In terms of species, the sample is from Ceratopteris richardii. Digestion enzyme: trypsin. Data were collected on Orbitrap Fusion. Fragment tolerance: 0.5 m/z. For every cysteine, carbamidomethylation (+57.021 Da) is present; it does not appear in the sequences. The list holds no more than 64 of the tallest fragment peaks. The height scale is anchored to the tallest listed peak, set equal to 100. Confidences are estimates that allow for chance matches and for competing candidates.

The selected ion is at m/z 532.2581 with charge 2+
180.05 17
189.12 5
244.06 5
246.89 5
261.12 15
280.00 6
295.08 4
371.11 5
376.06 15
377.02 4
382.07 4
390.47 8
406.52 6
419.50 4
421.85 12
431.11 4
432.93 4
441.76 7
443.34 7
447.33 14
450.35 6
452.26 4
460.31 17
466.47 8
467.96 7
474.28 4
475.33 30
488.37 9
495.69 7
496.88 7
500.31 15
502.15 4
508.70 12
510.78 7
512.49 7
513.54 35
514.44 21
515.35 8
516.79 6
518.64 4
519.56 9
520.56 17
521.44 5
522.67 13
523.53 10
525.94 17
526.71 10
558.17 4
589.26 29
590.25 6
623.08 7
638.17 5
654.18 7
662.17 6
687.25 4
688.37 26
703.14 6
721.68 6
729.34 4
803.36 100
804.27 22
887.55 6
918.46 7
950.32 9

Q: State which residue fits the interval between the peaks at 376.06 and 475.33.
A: Taking the difference yields 99.27, in agreement with valine (V), residue mass 99.07.

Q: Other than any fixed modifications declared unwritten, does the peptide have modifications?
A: Yes. On the peptide: oxidation on M2.

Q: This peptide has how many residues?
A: Number of residues: 9.

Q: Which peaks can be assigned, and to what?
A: [(261.12, "b(2) or y(2)"), (295.08, "y(5)^2+"), (371.11, "y(3)-18"), (376.06, "b(3)"), (377.02, "b(3) isotope"), (460.31, "y(4)"), (475.33, "b(4)"), (589.26, "y(5)"), (590.25, "y(5) isotope"), (688.37, "y(6)"), (803.36, "y(7)"), (804.27, "y(7) isotope"), (950.32, "y(8)")]

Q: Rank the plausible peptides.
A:
* IM(ox)DVEAQNK	99%

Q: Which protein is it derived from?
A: GDSL esterase/lipase (KP509_35G066200, A0A8T2QHL0), residues 222 to 230.